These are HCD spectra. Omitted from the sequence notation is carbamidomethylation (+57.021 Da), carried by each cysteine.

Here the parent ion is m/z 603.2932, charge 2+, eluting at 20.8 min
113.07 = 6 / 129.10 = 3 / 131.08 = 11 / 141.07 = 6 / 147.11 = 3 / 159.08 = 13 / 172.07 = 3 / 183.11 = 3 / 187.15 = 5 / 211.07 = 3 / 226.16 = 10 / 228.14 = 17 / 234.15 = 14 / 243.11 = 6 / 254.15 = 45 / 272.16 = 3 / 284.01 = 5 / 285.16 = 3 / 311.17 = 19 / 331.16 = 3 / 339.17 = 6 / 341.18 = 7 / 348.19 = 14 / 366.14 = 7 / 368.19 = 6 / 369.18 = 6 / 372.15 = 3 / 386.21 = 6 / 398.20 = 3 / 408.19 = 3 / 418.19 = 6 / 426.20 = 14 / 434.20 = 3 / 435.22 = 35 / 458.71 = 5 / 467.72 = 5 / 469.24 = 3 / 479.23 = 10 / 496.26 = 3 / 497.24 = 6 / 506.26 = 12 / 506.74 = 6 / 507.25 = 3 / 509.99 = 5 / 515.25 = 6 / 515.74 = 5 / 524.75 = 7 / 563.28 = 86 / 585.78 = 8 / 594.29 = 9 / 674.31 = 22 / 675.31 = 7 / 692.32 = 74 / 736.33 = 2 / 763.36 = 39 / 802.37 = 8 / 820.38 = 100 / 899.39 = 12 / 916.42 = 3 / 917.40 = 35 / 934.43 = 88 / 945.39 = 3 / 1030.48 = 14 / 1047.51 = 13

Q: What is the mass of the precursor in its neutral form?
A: In daltons, 1204.572, from (m/z − 1.00728) × 2.

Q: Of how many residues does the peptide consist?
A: Peptide length = 13 residues.

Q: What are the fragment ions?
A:
y1-18	129.10
a2	131.08
b2-18	141.07
y1	147.11
b2	159.08
internal NG	172.07
internal LN	228.14
y2	234.15
internal NGA	243.11
b3-18	254.15
b3	272.16
internal LNG	285.16
y3-17	331.16
y3	348.19
b4-18	368.19
b4-17	369.18
b4	386.21
y4-17	418.19
b5-17	426.20
y4	435.22
y10-18^2+	458.71
y10^2+	467.72
b6-18	496.26
b6-17	497.24
y5	506.26
y11-18^2+	515.25
y11-17^2+	515.74
y6	563.28
precursor-18^2+	594.29
y7-18	674.31
y7	692.32
y8	763.36
y9-18	802.37
y9	820.38
y10-18	916.42
y10-17	917.40
y10	934.43
y11-17	1030.48
y11	1047.51

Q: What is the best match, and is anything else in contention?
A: {"GTLNGAEGASNSK": 0.99}

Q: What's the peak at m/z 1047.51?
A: The peak at m/z 1047.51 is y11: the last 11 residues (LNGAEGASNSK), charge 1+.

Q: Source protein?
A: RUN domain-containing protein 3A (RUNDC3A, Q59EK9), residues 348 to 360.